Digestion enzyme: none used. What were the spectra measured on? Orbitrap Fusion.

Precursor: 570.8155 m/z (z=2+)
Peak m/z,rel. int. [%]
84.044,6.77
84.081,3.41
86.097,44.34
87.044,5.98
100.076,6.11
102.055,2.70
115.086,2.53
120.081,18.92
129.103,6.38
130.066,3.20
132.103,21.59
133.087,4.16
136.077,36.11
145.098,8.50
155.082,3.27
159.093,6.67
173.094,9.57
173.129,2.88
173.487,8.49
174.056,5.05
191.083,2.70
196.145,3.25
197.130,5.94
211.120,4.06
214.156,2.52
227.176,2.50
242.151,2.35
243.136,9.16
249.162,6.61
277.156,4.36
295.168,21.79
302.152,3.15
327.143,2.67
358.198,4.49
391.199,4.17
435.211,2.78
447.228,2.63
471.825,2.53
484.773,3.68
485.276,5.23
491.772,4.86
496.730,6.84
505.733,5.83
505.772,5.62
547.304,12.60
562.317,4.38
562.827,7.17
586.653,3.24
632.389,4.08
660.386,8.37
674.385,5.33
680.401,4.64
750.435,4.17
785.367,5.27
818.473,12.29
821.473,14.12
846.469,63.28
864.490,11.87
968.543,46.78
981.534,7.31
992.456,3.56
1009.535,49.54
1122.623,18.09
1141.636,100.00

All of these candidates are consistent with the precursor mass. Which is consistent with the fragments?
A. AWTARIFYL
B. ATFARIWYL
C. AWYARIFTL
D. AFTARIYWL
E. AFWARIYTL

Best fit: B
Matches among the b and y ions: 4 for A, 12 for B, 2 for C, 7 for D and 2 for E.

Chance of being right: 0.99
Interpreted peaks: [(86.097, "Imm-L/I"), (120.081, "Imm-F"), (132.103, "y1"), (136.077, "Imm-Y"), (145.098, "a2"), (155.082, "b2-H2O"), (159.093, "Imm-W"), (173.094, "b2"), (277.156, "y2-H2O"), (295.168, "y2"), (302.152, "b3-H2O"), (391.199, "b4"), (484.773, "y7^2"), (547.304, "b5"), (632.389, "a6"), (660.386, "b6"), (750.435, "y5"), (818.473, "a7"), (821.473, "y6"), (846.469, "b7"), (968.543, "y7"), (981.534, "a8"), (1009.535, "b8")]